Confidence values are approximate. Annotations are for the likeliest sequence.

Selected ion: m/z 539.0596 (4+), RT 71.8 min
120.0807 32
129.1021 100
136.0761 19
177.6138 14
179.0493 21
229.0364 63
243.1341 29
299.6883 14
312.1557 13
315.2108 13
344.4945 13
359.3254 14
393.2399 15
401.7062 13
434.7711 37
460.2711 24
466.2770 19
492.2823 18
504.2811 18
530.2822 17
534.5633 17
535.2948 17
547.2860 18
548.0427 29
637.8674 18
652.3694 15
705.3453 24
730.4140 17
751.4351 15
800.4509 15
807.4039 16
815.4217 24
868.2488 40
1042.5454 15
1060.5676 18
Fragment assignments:
- 1060.5676: y9+
- 637.8674: y11++ +TL
- 466.2770: b4+
- 652.3694: b6+ +SV
- 751.4351: b7+ +V
- 243.1341: y2-H2O+
- 1042.5454: y9-H2O+
- 535.2948: b5-H2O+
- 534.5633: precursor-H2O++++
Possible identities:
- KSLHSVVQTLESDKVKLEL	0.90
Mods: none
Formula: C95H165N25O31
Mass error: -0.5 ppm
Bond coverage: 5 of 18
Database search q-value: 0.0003
Source protein: CAP-Gly domain-containing linker protein 1 (CLIP1, P30622)
Position in protein: 1267-1285
Organism: Homo sapiens
Neutral mass: 2152.209 Da

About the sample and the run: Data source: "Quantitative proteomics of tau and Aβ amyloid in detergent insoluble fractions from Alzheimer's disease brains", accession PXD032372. Sample: Homo sapiens. Recorded for this sample: material: frontal cortex; clinical group: Alzheimer's disease. The digestion used Lys-N. Acquisition details: instrument Orbitrap Eclipse, fragmentation HCD.